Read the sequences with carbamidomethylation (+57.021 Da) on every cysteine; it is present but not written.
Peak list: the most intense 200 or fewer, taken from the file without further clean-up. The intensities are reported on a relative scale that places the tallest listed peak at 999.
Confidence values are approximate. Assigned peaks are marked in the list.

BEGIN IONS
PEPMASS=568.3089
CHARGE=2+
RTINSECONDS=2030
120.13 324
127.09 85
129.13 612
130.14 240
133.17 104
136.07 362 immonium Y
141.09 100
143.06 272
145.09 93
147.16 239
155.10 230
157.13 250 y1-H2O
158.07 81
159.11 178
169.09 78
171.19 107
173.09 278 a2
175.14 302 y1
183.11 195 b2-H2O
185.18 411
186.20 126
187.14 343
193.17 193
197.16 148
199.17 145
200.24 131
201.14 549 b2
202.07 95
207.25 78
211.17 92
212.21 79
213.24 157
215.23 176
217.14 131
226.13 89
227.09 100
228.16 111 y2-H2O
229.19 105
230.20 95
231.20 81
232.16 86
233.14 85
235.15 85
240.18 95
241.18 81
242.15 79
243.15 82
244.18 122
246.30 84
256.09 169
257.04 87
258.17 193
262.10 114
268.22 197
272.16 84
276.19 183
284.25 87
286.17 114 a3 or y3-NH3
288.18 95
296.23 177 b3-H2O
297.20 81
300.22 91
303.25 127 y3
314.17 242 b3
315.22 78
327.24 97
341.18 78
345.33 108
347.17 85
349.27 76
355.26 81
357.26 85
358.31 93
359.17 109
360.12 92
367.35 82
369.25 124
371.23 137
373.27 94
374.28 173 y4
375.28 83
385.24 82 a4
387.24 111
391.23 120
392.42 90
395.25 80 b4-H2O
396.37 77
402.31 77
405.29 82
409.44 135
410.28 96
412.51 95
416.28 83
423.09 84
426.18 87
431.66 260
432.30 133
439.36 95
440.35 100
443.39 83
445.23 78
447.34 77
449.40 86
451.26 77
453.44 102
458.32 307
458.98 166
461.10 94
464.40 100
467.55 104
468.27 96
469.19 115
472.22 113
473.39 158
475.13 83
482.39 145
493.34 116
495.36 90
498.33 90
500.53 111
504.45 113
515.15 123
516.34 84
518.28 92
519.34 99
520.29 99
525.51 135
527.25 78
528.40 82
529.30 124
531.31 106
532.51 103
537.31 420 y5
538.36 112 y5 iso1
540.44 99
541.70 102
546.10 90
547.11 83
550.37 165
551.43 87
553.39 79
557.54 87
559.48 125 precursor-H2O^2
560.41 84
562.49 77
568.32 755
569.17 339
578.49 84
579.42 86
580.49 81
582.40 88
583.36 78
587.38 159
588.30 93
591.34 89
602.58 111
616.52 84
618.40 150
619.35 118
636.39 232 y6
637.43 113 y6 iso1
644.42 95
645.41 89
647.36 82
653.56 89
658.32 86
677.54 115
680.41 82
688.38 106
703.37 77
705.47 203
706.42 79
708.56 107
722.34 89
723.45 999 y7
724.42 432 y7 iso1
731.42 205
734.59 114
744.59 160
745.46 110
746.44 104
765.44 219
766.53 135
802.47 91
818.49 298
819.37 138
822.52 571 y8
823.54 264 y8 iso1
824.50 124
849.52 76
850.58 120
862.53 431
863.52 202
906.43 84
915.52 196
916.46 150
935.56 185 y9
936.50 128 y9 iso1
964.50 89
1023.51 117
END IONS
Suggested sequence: EAIVSVYAGAR [99%]
Elemental formula: C50H82N14O16
Bonds covered: 8 of 10
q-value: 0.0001
Protein: Amine oxidase (A0A913XCM1)
Organism: Exaiptasia diaphana
Stretches of unproven order: E1-A2, G9-A10

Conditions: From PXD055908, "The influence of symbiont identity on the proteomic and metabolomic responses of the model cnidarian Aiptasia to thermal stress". The biological material was derived from Exaiptasia diaphana. Sample details: material: host tissue fraction (symbionts removed). Proteins were cut into peptides with trypsin. Data were collected with HCD fragmentation on Orbitrap Fusion Lumos. Fragment tolerance: 0.5 m/z.